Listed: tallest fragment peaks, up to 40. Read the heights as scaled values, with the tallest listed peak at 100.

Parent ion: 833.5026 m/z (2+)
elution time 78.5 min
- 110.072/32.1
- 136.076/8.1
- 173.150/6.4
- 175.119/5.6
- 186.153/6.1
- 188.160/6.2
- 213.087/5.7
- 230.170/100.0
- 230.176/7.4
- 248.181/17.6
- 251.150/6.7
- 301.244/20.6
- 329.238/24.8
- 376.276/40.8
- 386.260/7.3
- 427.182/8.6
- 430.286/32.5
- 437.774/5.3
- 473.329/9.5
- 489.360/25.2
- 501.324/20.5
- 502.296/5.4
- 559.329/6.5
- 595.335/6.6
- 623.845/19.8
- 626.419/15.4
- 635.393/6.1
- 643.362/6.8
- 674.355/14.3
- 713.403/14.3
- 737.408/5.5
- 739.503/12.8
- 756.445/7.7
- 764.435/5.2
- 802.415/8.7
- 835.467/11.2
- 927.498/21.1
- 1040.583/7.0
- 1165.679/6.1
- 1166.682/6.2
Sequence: [TMT6plex]-VTAPDVDLHLK[TMT6plex]
Match confidence: 99%
Modifications: a TMT 6/10/11-plex tag on the N-terminus and a TMT 6/10/11-plex tag on K11 | Molecular formula: C70[13C]8H130N16[15N]2O21 | Explained intensity: 70% | Species: Homo sapiens | Residues the ladder does not order: P4-D5, V6-D7
Assigned peaks: 110.072 [Imm-H], 213.087 [int(PD)], 230.170 [cleaved tag], 251.150 [int(LH)], 301.244 [a1], 329.238 [b1], 376.276 [y1], 427.182 [int(PDVD)], 430.286 [b2], 473.329 [a3], 489.360 [y2], 501.324 [b3], 626.419 [y3], 713.403 [b5], 739.503 [y4], 927.498 [b7], 1040.583 [b8], 1165.679 [y8], 1166.682 [y8 isotope]

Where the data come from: The sample was obtained from Homo sapiens. Sample conditions: run type: fraction series; material: cells; fraction: 4. The digesting enzyme was trypsin. Instrument and fragmentation method: Q Exactive HF, HCD.